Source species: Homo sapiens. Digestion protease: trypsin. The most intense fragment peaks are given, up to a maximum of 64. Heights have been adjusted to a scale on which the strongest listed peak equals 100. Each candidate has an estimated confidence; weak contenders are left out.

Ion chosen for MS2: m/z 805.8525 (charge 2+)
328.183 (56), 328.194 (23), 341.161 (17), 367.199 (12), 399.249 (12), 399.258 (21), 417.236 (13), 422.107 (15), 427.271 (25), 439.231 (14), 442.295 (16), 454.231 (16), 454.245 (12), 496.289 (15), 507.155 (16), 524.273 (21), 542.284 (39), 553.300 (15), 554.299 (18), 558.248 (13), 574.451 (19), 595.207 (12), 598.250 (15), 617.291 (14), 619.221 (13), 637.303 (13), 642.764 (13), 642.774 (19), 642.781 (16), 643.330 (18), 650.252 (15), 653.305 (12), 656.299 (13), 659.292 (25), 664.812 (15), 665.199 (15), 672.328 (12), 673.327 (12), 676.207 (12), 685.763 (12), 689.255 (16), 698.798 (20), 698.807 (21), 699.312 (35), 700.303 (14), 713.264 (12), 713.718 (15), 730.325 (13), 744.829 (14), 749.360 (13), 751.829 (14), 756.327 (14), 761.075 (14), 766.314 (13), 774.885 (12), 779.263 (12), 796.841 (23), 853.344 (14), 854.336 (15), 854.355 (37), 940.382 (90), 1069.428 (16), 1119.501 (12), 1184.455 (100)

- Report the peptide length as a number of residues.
  The peptide has 14 residues.

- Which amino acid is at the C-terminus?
  Lysine (K).

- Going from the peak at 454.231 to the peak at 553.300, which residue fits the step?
  The match is valine (V): gap 99.069, residue mass 99.068.

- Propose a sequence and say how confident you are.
    VDLVDESGY[Phospho]VSGYK, 0.98

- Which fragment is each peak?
  367.20 y3, 454.23 y4, 524.27 b5-H2O, 542.28 b5, 553.30 y5, 698.81 y12++, 699.31 y12++ 13C, 756.33 y13++, 853.34 y7, 940.38 y8, 1069.43 y9, 1184.46 y10

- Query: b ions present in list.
  b5.

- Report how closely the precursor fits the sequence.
  That is an error of -0.5 ppm, since the calculated m/z is 805.8529.